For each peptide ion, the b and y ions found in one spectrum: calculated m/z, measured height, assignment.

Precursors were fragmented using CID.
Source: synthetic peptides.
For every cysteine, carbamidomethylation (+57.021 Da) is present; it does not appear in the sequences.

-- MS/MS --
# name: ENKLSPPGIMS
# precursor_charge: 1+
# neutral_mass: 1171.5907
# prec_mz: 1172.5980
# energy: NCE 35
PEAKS
407.1959 <2> [y4]
485.2718 <4> [b4]
504.2487 <37> [y5]
572.3038 <6> [b5]
601.3014 <1000> [y6]
669.3566 <16> [b6]
688.3334 <141> [y7]
766.4094 <5> [b7]
801.4175 <14> [y8]
823.4308 <10> [b8]
929.5125 <49> [y9]
936.5149 <128> [b9]
1043.5554 <83> [y10]
1067.5554 <205> [b10]

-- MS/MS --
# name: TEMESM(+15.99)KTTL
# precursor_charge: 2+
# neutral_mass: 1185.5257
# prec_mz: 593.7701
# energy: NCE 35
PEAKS
231.0975 <341> [b2]
233.1496 <281> [y2]
334.1973 <36> [y3]
362.1380 <106> [b3]
413.2048 <11> [y7(2+)]
427.1751 <29> [b7(2+)]
462.2922 <136> [y4]
477.6990 <142> [b8(2+)]
478.7250 <455> [y8(2+)]
491.1806 <221> [b4]
528.2228 <1000> [b9(2+)]
578.2126 <51> [b5]
609.3276 <78> [y5]
696.3597 <397> [y6]
725.2480 <120> [b6]
825.4022 <331> [y7]
853.3430 <124> [b7]
954.3907 <615> [b8]
956.4427 <667> [y8]
1055.4384 <232> [b9]
1085.4854 <2> [y9]

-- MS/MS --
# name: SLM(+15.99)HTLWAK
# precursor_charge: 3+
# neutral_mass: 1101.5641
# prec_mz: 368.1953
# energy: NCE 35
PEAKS
147.1128 <22> [y1]
201.1234 <162> [b2]
218.1499 <13> [y2]
243.1125 <16> [b4(2+)]
259.1603 <5> [y4(2+)]
293.6363 <8> [b5(2+)]
309.6841 <26> [y5(2+)]
348.1588 <14> [b3]
350.1783 <93> [b6(2+)]
378.2136 <32> [y6(2+)]
404.2292 <109> [y3]
443.2180 <242> [b7(2+)]
451.7313 <1000> [y7(2+)]
478.7366 <25> [b8(2+)]
485.2177 <19> [b4]
508.2733 <105> [y8(2+)]
517.3133 <27> [y4]
586.2654 <8> [b5]
618.3610 <21> [y5]
699.3494 <7> [b6]
755.4199 <8> [y6]
885.4287 <1> [b7]
956.4658 <1> [b8]

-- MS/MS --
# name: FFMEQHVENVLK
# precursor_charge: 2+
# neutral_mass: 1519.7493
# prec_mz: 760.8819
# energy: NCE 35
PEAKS
260.1969 <104> [y2]
295.1441 <205> [b2]
351.2133 <5> [y6(2+)]
359.2653 <75> [y3]
419.7427 <17> [y7(2+)]
426.1846 <93> [b3]
473.3082 <276> [y4]
483.7720 <40> [y8(2+)]
548.2933 <101> [y9(2+)]
555.2272 <130> [b4]
581.7529 <96> [b9(2+)]
602.3508 <439> [y5]
613.8135 <1000> [y10(2+)]
631.2872 <168> [b10(2+)]
683.2858 <121> [b5]
687.3477 <371> [y11(2+)]
687.8292 <371> [b11(2+)]
701.4192 <419> [y6]
820.3447 <306> [b6]
838.4781 <761> [y7]
919.4131 <340> [b7]
966.5367 <409> [y8]
1048.4557 <321> [b8]
1095.5793 <366> [y9]
1162.4987 <134> [b9]
1226.6198 <337> [y10]
1261.5670 <404> [b10]
1373.6882 <27> [y11]
1374.6511 <359> [b11]

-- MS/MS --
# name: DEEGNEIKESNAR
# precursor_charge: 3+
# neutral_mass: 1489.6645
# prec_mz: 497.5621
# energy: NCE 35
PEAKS
175.1190 <2> [y1]
224.1192 <3> [y4(2+)]
245.0768 <339> [b2]
246.1561 <39> [y2]
288.6404 <3> [y5(2+)]
352.6879 <107> [y6(2+)]
360.1990 <29> [y3]
374.1194 <87> [b3]
409.2299 <132> [y7(2+)]
431.1409 <9> [b4]
447.2310 <50> [y4]
458.2064 <3> [b8(2+)]
473.7513 <62> [y8(2+)]
522.7277 <12> [b9(2+)]
530.7727 <37> [y9(2+)]
545.1838 <4> [b5]
559.2834 <1000> [y10(2+)]
566.2437 <12> [b10(2+)]
576.2736 <62> [y5]
674.2264 <19> [b6]
688.3260 <10> [y12(2+)]
704.3686 <6> [y6]
787.3104 <22> [b7]
817.4526 <3> [y7]
915.4054 <1> [b8]
946.4952 <1> [y8]
1044.4480 <1> [b9]
1117.5596 <1> [y10]